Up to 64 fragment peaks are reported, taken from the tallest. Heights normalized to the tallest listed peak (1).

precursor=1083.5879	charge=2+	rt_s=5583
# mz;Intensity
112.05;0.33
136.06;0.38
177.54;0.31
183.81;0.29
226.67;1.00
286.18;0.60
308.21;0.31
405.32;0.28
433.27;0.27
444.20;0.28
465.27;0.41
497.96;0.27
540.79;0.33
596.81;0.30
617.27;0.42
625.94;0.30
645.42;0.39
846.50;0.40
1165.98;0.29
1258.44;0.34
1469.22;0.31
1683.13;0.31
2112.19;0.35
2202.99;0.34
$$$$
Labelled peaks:
y3 +PGL: 286.18
b1 +[TMTpro]-Q: 433.27
b3 +VL: 645.42
b5 +SN: 846.50
First choice: [TMTpro]-QVLSNTLDNIAYIMPGL, probable
Calculated mass: 2165.1727 Da; Mass error: -5.3 ppm; Protein match: HMG domain-containing protein 4 (HMGXB4, Q9UGU5); Residues: 585-601; Taxon: Homo sapiens; Precursor neutral mass: 2165.161 Da

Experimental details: The sample under study is from Homo sapiens. Recorded for this sample: strain: LNCaP; material: nuclear lysate. The protein sample was treated with trypsin for digestion. Mass spectrometer: Orbitrap Exploris 480. Fragmentation method: HCD.